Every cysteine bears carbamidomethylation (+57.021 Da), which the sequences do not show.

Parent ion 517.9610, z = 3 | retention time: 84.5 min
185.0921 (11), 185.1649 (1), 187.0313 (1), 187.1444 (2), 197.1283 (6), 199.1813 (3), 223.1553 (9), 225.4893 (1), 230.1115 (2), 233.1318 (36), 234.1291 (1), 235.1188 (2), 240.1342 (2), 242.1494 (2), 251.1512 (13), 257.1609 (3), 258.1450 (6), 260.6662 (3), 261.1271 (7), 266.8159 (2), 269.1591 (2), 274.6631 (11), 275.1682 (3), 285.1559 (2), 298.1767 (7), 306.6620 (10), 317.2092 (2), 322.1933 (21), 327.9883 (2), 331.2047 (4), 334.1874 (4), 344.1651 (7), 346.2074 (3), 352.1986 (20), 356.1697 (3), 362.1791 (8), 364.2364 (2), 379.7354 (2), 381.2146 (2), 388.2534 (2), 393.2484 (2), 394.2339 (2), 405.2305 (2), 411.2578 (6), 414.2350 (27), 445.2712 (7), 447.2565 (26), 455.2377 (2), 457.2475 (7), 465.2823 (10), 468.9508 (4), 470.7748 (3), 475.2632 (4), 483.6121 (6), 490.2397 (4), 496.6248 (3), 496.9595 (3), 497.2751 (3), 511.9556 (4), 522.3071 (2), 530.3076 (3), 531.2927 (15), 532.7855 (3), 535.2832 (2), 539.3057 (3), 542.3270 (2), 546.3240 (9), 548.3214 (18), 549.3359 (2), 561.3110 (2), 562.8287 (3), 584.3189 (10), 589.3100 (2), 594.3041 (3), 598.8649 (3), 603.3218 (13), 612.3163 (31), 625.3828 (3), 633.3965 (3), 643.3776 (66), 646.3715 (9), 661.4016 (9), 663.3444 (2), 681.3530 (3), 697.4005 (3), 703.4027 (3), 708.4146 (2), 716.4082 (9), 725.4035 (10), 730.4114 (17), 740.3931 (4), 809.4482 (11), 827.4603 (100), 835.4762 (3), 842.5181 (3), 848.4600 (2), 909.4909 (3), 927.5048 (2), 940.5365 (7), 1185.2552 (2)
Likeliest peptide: M(ox)ITIHLPSPVTAQK
Confidence in the match: confident
Modified residues: oxidation on M1
Calculated monoisotopic mass: 1550.8490 Da
Precursor mass error: +7.8 ppm
Intensity explained: 77%
Peak annotations:
275.17  y2
346.21  y3
447.26  y4
546.32  y5
643.38  y6
322.19  y6++
730.41  y7
827.46  y8
414.24  y8++
940.54  y9
470.77  y9++
539.31  y10++
646.37  y12++
261.13  b2
362.18  b3
475.26  b4
612.32  b5
306.66  b5++
725.40  b6
909.49  b8
257.16  y2-H2O
258.15  y2-NH3
809.45  y8-H2O
405.23  y8-H2O++
530.31  y10-H2O++
197.13  b2-CH4SO
298.18  b3-CH4SO
344.17  b3-H2O
411.26  b4-CH4SO
457.25  b4-H2O
548.32  b5-CH4SO
594.30  b5-H2O
661.40  b6-CH4SO
233.13  a2
584.32  a5
496.62  precursor-CH4SO+++
511.96  precursor-H2O+++
185.09  internal PS
223.16  internal IH-CO
251.15  internal IH
334.19  internal TIH-H2O
352.20  internal TIH
364.24  internal IHL
381.21  internal PSPV
465.28  internal ITIH
497.28  internal PVTAQ
496.96  precursor-CH4SO+++ isotope

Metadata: Organism of origin: Homo sapiens. Recorded for this sample: run type: fraction series; material: cell lysate tryptic digest; method: 2D SCX-RP UHPLC-MS/MS, long gradients; fraction: SCX 500 mM salt step. Acquired with HCD fragmentation.